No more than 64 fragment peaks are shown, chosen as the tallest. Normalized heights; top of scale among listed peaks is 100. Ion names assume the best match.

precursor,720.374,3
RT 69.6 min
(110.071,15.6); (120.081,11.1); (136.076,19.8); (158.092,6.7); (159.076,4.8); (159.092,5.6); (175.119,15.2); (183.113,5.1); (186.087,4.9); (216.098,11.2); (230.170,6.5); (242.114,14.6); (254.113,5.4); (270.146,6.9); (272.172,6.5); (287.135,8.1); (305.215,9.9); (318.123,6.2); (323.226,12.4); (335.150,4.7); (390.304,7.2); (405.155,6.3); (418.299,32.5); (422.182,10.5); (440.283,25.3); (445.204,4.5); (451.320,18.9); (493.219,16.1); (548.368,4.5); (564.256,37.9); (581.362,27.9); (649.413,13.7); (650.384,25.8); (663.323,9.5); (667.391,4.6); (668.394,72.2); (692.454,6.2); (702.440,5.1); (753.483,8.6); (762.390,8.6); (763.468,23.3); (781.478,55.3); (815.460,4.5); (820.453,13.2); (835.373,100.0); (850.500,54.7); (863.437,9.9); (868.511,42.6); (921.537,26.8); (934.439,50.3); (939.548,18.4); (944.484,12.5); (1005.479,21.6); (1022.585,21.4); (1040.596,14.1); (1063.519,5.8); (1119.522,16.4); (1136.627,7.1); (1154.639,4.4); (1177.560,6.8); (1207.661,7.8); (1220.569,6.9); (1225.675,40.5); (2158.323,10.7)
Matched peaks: 136.076 -> imm. Y, 158.092 -> y1-NH3, 159.076 -> int SA, 175.119 -> y1, 186.087 -> int NA, 216.098 -> int TN, 287.135 -> int ATN, 305.215 -> tag ion, 318.123 -> y2-NH3, 335.150 -> y2, 390.304 -> a1, 405.155 -> y3-NH3, 418.299 -> b1, 422.182 -> y3, 493.219 -> y4, 564.256 -> y5, 581.362 -> b2, 650.384 -> b3-H2O, 663.323 -> y6, 668.394 -> b3, 753.483 -> a4, 763.468 -> b4-H2O, 781.478 -> b4, 835.373 -> y8, 850.500 -> b5-H2O, 868.511 -> b5, 921.537 -> b6-H2O, 934.439 -> y9, 939.548 -> b6, 1005.479 -> y10, 1022.585 -> b7-H2O, 1040.596 -> b7, 1119.522 -> y11, 1136.627 -> b8-H2O, 1154.639 -> b8, 1207.661 -> b9-H2O, 1220.569 -> y12, 1225.675 -> b9
Suggested sequence: [+304.2071]-IYSISATNAVDGVAASC[+57.0215]R - 99%
Molecular formula: C85[13C]7H152N24[15N]2O31S | Theoretical neutral mass: 2158.1013 Da | Share of listed intensity explained: 78% | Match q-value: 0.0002 | Residues whose order the peaks leave open: D11-G12

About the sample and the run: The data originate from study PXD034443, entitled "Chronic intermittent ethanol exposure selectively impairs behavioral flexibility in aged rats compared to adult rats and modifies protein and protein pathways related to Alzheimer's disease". The specimen is from Rattus norvegicus. The peptides come from proteins digested with trypsin. The mass spectrometer used for acquisition was Q Exactive HF.